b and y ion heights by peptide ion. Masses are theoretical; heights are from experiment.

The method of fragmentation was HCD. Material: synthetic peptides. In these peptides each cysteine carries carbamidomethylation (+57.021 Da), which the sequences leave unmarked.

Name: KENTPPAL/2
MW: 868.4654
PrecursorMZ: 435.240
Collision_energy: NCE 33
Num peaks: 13
132.102 74 y1
203.139 7 y2
237.121 2 b4(2+)
258.145 5 b2
285.648 17 b5(2+)
300.192 25 y3
334.174 2 b6(2+)
372.188 6 b3
397.245 41 y4
473.235 100 b4
570.288 74 b5
667.341 2 b6
738.378 42 b7

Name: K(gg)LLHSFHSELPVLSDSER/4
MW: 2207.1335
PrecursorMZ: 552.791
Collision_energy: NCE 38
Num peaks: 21
175.119 31 y1
304.162 4 y2
356.229 4 b2
391.194 48 y3
398.540 5 b9(3+)
469.313 5 b3
489.269 19 b7(2+)
506.221 33 y4
532.785 19 b8(2+)
593.253 100 y5
597.307 74 b9(2+)
606.372 5 b4
653.849 55 b10(2+)
702.375 12 b11(2+)
706.337 50 y6
805.405 7 y7
840.473 6 b6
902.458 5 y8
977.532 5 b7
1193.606 4 b9
1306.690 6 b10

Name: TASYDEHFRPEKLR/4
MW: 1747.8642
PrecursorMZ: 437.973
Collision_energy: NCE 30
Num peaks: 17
173.092 13 b2
175.119 7 y1
361.545 6 y8(3+)
399.751 6 y6(2+)
404.560 5 y9(3+)
416.298 3 y3
442.902 9 y10(3+)
473.285 25 y7(2+)
497.256 23 y11(3+)
526.267 34 y12(3+)
541.815 26 y8(2+)
549.946 6 y13(3+)
606.336 34 y9(2+)
642.393 8 y5
663.849 100 y10(2+)
745.381 28 y11(2+)
788.897 13 y12(2+)

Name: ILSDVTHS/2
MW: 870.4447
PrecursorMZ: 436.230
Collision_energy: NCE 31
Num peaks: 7
227.175 26 b2
243.109 91 y2
344.156 39 y3
443.225 22 y4
558.252 16 y5
645.284 100 y6
758.368 33 y7

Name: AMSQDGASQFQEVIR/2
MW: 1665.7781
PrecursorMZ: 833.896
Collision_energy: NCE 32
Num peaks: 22
175.119 22 y1
203.085 22 b2
288.203 17 y2
290.117 8 b3
387.271 18 y3
418.175 3 b4
516.314 20 y4
533.202 5 b5
590.224 1 b6
644.373 26 y5
661.261 3 b7
689.341 1 y12(2+)
732.857 2 y13(2+)
748.293 1 b8
791.441 47 y6
919.500 33 y7
1006.532 100 y8
1077.569 25 y9
1134.590 73 y10
1249.617 67 y11
1377.676 5 y12
1464.708 13 y13

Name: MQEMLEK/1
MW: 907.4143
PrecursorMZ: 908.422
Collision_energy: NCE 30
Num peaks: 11
147.113 7 y1
260.106 38 b2
276.155 18 y2
389.149 100 b3
389.239 56 y3
520.189 73 b4
520.280 60 y4
633.273 46 b5
649.323 45 y5
762.316 41 b6
777.381 6 y6

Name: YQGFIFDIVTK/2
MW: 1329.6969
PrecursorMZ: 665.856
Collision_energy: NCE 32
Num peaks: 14
147.113 7 y1
248.160 22 y2
292.129 55 b2
347.229 21 y3
349.151 21 b3
418.250 1 y7(2+)
460.313 18 y4
496.219 3 b4
575.340 28 y5
722.408 38 y6
835.492 29 y7
982.561 12 y8
1039.582 100 y9
1167.641 3 y10

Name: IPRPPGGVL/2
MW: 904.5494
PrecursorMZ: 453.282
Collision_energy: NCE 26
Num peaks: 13
132.102 67 y1
211.144 5 b2
231.170 7 y2
338.200 11 b7(2+)
367.245 6 b3
387.735 25 b8(2+)
396.740 100 y8(2+)
539.319 15 y6
618.372 6 b6
675.394 76 b7
695.420 21 y7
774.462 100 b8
792.473 91 y8